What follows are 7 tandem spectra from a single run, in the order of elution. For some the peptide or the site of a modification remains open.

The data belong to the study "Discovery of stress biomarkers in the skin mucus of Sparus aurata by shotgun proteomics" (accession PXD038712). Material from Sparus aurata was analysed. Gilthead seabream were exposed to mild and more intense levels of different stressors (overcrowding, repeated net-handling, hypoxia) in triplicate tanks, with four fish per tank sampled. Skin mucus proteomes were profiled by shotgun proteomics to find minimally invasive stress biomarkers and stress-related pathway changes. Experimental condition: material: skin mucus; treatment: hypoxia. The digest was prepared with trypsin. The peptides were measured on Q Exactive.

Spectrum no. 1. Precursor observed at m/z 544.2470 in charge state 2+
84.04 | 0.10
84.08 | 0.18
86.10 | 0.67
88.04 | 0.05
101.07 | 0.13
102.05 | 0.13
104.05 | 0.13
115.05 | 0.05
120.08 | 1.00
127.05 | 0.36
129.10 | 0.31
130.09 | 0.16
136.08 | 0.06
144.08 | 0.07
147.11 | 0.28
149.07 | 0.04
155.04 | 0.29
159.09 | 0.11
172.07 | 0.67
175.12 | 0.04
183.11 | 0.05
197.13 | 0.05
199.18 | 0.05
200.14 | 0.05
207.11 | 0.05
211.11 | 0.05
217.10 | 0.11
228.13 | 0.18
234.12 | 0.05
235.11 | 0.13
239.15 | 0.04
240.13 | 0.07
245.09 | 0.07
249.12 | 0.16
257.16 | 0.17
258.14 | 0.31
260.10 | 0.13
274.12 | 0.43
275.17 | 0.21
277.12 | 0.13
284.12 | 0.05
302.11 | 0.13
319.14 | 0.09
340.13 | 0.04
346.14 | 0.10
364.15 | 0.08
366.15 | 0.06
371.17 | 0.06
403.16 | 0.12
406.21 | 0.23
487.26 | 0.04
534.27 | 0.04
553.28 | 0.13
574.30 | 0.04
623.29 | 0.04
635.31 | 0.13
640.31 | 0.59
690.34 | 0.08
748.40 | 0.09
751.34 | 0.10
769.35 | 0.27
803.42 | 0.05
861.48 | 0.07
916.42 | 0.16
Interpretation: GNFESFMQK [99%]
Chemical formula: C48H70N12O15S
Theoretical neutral mass: 1086.4804 Da
Measured neutral mass: 1086.479 Da
Peaks accounted for: y1 = 147.11 | y2 = 275.17 | y3 = 406.21 | y4 = 553.28 | y5 = 640.31 | y6 = 769.35 | y7 = 916.42 | b2 = 172.07 | b3 = 319.14 | y1-H2O = 129.10 | y1-NH3 = 130.09 | y2-H2O = 257.16 | y2-NH3 = 258.14 | y5-NH3 = 623.29 | y6-H2O = 751.34 | b2-NH3 = 155.04 | b3-NH3 = 302.11 | a2 = 144.08 | internal SF-CO = 207.11 | internal SF-H2O = 217.10 | internal SF = 235.11 | internal FE-CO = 249.12 | internal MQ = 260.10 | internal FE = 277.12 | internal FES-H2O = 346.14 | internal FES = 364.15 | internal SFM = 366.15 | imm. E-H2O = 84.04 | imm. K-NH3 = 84.08 | imm. Q = 101.07 | imm. E = 102.05 | imm. M = 104.05 | imm. F = 120.08

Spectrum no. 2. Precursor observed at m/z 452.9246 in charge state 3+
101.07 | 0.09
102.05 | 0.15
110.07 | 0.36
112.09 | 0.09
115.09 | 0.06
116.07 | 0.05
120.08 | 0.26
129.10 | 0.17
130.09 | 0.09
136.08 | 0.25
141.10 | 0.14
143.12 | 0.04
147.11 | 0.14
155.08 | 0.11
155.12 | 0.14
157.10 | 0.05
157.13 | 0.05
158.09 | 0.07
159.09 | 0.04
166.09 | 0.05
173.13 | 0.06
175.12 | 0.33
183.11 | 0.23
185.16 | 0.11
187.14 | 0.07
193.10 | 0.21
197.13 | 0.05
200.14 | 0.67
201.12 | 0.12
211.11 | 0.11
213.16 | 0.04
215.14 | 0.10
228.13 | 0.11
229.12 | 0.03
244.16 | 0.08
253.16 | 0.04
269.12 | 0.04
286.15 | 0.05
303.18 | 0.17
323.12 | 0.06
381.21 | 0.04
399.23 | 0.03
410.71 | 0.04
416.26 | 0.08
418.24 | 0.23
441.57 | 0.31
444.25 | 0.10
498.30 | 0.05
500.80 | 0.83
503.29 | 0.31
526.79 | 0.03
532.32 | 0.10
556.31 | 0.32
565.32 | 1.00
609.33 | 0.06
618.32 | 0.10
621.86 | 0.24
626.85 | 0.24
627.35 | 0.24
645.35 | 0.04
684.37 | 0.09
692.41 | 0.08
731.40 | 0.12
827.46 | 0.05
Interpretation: NLELRLDSLQR [99%]
Chemical formula: C57H101N19O19
Theoretical neutral mass: 1355.7521 Da
Measured neutral mass: 1355.752 Da
Peaks accounted for: y1 = 175.12 | y2 = 303.18 | y3 = 416.26 | y4 = 503.29 | y5 = 618.32 | y6 = 731.40 | y7++ = 444.25 | y8++ = 500.80 | y9++ = 565.32 | y10++ = 621.86 | b2 = 228.13 | y1-NH3 = 158.09 | y2-NH3 = 286.15 | y3-NH3 = 399.23 | y9-H2O++ = 556.31 | b2-NH3 = 211.11 | b5-NH3 = 609.33 | a2 = 200.14 | internal SL-CO = 173.13 | internal SL-H2O = 183.11 | internal SL = 201.12 | internal LD = 229.12 | internal LRLD = 498.30 | imm. Q = 101.07 | imm. E = 102.05 | imm. R-NH3 = 112.09

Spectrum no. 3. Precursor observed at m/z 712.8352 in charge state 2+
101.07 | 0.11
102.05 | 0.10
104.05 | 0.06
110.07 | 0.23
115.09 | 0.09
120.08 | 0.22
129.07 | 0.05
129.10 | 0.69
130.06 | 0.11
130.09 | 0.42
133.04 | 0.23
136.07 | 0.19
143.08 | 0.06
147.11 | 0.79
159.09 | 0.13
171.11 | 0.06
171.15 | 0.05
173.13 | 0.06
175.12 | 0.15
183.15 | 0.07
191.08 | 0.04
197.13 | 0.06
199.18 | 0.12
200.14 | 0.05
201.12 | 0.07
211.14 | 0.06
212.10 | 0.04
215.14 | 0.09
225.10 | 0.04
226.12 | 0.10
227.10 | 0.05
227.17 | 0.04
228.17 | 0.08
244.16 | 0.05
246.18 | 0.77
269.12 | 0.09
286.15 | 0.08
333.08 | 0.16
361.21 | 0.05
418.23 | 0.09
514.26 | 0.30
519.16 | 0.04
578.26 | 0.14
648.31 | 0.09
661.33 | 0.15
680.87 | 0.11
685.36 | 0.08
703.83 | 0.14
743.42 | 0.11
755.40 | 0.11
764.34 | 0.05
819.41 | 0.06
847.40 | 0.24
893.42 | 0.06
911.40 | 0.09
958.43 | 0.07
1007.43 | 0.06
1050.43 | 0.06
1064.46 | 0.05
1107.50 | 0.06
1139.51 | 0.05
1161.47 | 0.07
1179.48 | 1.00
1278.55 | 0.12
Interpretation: ERLDFWC(+57.02)GDVK [99%]
Chemical formula: C63H93N17O19S
Theoretical neutral mass: 1423.6554 Da
Measured neutral mass: 1423.656 Da
Peaks accounted for: y1 = 147.11 | y2 = 246.18 | y3 = 361.21 | y4 = 418.23 | y5 = 578.26 | y6 = 764.34 | y7 = 911.40 | y9 = 1139.51 | y10++ = 648.31 | b2 = 286.15 | b4 = 514.26 | b5 = 661.33 | b6 = 847.40 | b7 = 1007.43 | b8 = 1064.46 | b9 = 1179.48 | b10 = 1278.55 | y1-H2O = 129.10 | y1-NH3 = 130.09 | y2-H2O = 228.17 | b2-NH3 = 269.12 | b9-H2O = 1161.47 | a1 = 102.05 | a6 = 819.41 | precursor-H2O++ = 703.83 | internal C(+57.02)GD = 333.08 | internal WC(+57.02)GD = 519.16 | imm. F = 120.08 | imm. C(cam) = 133.04 | imm. W = 159.09

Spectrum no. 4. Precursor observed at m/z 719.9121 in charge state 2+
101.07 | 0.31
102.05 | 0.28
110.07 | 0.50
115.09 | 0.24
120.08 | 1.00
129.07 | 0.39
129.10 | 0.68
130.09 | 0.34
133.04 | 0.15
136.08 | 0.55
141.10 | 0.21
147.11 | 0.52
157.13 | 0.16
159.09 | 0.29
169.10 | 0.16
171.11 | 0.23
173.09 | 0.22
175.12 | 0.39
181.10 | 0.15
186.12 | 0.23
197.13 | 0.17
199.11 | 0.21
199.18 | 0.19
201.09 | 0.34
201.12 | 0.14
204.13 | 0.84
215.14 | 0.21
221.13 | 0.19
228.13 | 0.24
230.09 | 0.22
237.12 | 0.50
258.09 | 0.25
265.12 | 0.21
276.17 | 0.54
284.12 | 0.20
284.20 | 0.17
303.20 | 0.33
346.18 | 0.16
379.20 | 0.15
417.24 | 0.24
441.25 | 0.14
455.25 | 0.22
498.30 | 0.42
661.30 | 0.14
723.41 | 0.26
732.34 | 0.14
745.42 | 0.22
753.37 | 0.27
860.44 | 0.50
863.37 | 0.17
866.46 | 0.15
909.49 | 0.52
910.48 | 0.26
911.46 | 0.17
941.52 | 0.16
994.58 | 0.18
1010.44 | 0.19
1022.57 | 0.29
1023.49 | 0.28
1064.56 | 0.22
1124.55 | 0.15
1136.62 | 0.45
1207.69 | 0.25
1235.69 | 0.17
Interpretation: IIRDPAGWLNVGK [99%]
Chemical formula: C66H107N19O17
Theoretical neutral mass: 1437.8092 Da
Measured neutral mass: 1437.810 Da
Peaks accounted for: y1 = 147.11 | y2 = 204.13 | y3 = 303.20 | y4 = 417.24 | y9 = 941.52 | b4 = 498.30 | b7 = 723.41 | b8 = 909.49 | b8++ = 455.25 | b9 = 1022.57 | b10 = 1136.62 | b11 = 1235.69 | y1-H2O = 129.10 | y1-NH3 = 130.09 | y2-H2O = 186.12 | a2 = 199.18 | a9 = 994.58 | a11 = 1207.69 | internal DPA = 284.12 | imm. W = 159.09

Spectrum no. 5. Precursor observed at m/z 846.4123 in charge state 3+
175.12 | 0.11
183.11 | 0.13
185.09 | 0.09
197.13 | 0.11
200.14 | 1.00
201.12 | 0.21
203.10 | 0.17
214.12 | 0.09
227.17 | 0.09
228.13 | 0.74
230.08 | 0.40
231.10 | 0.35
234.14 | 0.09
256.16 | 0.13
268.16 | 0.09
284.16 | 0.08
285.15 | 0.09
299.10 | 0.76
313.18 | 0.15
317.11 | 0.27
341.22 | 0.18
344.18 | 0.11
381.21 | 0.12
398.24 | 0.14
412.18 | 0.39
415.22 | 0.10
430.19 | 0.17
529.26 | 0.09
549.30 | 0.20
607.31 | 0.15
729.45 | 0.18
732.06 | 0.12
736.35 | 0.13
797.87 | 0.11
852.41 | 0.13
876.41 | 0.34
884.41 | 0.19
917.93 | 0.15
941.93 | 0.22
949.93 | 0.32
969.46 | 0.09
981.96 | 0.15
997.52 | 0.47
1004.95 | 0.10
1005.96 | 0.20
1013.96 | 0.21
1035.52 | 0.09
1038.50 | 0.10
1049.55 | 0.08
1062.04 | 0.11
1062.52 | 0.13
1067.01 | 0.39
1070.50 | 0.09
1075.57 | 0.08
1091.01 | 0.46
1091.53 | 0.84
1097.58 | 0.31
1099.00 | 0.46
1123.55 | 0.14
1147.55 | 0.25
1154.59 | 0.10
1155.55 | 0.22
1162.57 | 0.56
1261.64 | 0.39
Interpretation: NIIGLQM(+15.99)GTNAGASQAGMTGYGRPR [60%] or NIIGLQMGTNAGASQAGM(+15.99)TGYGRPR [30%]
Measured neutral mass: 2536.215 Da
Peaks accounted for for the first candidate: y1 = 175.12 | y18++ = 876.41 | y19++ = 949.93 | y20++ = 1013.96 | y21++ = 1070.50 | y22++ = 1099.00 | y23++ = 1155.55 | b2 = 228.13 | b3 = 341.22 | b4 = 398.24 | y19-CH4SO++ = 917.93 | y20-CH4SO++ = 981.96 | y20-H2O++ = 1004.95 | y21-CH4SO++ = 1038.50 | y22-CH4SO++ = 1067.01 | y23-CH4SO++ = 1123.55 | b4-NH3 = 381.21 | a2 = 200.14
Another precursor seems to contribute: NDSIVAGGGAIEMELSK, 2+, precursor 845.92. Ions: b2 = 230.08 | y2 = 234.14 | b3 = 317.11 | b4 = 430.19 | b5 = 529.26 | y5 = 607.31 | y6 = 736.35 | y12 = 1162.57 | y13 = 1261.64

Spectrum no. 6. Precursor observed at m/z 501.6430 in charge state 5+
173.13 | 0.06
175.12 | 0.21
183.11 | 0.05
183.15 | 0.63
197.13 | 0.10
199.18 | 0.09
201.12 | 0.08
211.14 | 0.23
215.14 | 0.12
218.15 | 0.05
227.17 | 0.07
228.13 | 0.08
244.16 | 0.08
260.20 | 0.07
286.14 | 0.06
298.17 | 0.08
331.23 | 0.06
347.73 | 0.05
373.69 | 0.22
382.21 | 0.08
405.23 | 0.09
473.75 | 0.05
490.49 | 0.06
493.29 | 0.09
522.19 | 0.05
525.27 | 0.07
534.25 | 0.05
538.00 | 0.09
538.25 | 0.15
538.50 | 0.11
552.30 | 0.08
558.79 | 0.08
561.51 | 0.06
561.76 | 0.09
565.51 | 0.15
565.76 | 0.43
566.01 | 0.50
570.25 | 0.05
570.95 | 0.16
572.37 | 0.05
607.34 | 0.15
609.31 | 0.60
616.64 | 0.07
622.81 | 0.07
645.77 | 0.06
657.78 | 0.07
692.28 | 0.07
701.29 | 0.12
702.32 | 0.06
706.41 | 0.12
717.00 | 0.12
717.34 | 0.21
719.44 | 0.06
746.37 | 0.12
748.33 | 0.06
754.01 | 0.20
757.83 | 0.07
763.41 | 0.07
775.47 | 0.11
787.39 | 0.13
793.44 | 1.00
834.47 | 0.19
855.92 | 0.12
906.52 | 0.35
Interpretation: AGVQGDEHHGGRDLESLHGFVMR [99%]
Chemical formula: C105H162N36O34S
Theoretical neutral mass: 2503.1775 Da
Measured neutral mass: 2503.179 Da
Peaks accounted for: y1 = 175.12 | y3 = 405.23 | y4 = 552.30 | y5 = 609.31 | y6 = 746.37 | y6++ = 373.69 | y8++ = 473.75 | y14++ = 787.39 | y14+++ = 525.27 | y15++ = 855.92 | y15+++ = 570.95 | y16+++ = 616.64 | y19+++ = 717.00 | b3 = 228.13 | y19+++ M+1 = 717.34

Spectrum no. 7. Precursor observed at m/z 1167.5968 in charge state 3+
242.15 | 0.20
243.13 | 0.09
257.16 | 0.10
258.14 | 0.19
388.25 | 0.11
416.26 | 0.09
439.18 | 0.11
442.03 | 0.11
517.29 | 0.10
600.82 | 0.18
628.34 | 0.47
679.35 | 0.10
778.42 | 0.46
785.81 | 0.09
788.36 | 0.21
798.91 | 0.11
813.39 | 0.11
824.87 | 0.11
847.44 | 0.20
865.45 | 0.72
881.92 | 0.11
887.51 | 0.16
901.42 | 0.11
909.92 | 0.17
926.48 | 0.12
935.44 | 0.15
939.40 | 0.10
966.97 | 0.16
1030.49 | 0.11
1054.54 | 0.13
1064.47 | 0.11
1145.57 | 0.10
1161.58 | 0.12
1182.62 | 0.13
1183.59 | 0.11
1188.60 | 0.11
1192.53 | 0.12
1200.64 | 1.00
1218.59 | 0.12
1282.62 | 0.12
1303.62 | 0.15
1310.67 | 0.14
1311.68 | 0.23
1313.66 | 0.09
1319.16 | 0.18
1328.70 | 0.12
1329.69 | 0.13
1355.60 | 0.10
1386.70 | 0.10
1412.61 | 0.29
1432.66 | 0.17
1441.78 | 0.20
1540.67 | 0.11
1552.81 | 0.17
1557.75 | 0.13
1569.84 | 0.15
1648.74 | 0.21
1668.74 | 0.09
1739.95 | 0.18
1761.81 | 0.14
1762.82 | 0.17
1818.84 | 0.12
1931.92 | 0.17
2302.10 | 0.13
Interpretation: FFRDIVSPPEDESELGLQLQPTDKLEELQK [99%]
Chemical formula: C156H246N38O53
Theoretical neutral mass: 3499.7722 Da
Measured neutral mass: 3499.769 Da
Peaks accounted for: y3 = 388.25 | y4 = 517.29 | y7 = 887.51 | y10 = 1200.64 | y10++ = 600.82 | y11 = 1328.70 | y12 = 1441.78 | y13 = 1569.84 | y15 = 1739.95 | b5 = 679.35 | b6 = 778.42 | b7 = 865.45 | b10 = 1188.60 | b11 = 1303.62 | b12 = 1432.66 | b14 = 1648.74 | b14++ = 824.87 | b15 = 1761.81 | b16 = 1818.84 | b16++ = 909.92 | b17 = 1931.92 | b18++ = 1030.49 | y2-H2O = 257.16 | y2-NH3 = 258.14 | y10-H2O = 1182.62 | y11-NH3 = 1311.68 | y13-NH3 = 1552.81 | b7-H2O = 847.44 | b16-NH3++ = 901.42 | precursor-H2O+++ = 1161.58 | internal LQ = 242.15 | internal EL = 243.13 | internal PPED = 439.18 | b15 M+1 = 1762.82
Another precursor seems to contribute: KLSQDLETTEQLC(+57.02)SSLQQGYQEFC(+57.02)PDIQR, 3+, precursor 1167.88. Ions: y3 = 416.26 | y5 = 628.34 | y6 = 788.36 | y7 = 935.44 | y8 = 1064.47 | y9 = 1192.53 | y10 = 1355.60 | b12 = 1386.70 | y11 = 1412.61 | y12 = 1540.67 | y13 = 1668.74